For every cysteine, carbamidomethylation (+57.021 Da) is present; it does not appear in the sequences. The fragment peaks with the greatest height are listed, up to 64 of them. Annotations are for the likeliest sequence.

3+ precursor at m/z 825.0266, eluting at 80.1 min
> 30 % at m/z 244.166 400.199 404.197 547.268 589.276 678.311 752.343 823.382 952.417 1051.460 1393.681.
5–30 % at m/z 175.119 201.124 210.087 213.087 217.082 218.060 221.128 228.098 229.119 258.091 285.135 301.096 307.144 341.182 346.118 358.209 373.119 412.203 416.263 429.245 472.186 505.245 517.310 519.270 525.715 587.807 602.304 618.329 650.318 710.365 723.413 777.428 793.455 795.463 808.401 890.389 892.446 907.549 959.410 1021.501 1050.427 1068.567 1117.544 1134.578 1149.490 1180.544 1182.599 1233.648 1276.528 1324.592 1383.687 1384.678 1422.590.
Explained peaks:
201.124: int. EV-CO
213.087: int. PD
217.082: int. SE
229.119: int. EV
244.166: y2+
285.135: int. HF
341.182: y3-NH3+
346.118: int. CAN
358.209: y3+
373.119: int. PDC
400.199: b3+
429.245: y4+
472.186: int. PDCV
519.270: a4+
525.715: b8++
547.268: b4+
589.276: y5+
650.318: a5+
678.311: b5+
752.343: y6+
823.382: y7+
890.389: b7+
952.417: y8+
1050.427: b8+
1149.490: b9+
1180.544: y10+
1324.592: y12+
1422.590: b12+
Interpretation: YVHFMPDCVGSEVEAYCANPK
Estimated probability: 99%
Other possibilities: none in contention
Chemical formula: C108H157N27O34S3
Error: +1.3 ppm
Bond coverage: 15 of 20
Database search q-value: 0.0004

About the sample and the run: The study traces how sperm conjugation evolved across arthropods and uses comparative proteomics of spermatostyles (sperm conjugate structures) from true bugs to test for molecular convergence with beetles. Spermatostyles pooled from several males were prepared in two replicate samples per species, each split into four gel slices. Conditions of this sample: organism: Cuerna striata; material: spermatostyles (pooled from several males); extract: SDS-PAGE gel slice, in-gel tryptic digest; fraction: gel slice 2. Digest: trypsin. Measurements were performed with Orbitrap Fusion Lumos as the instrument.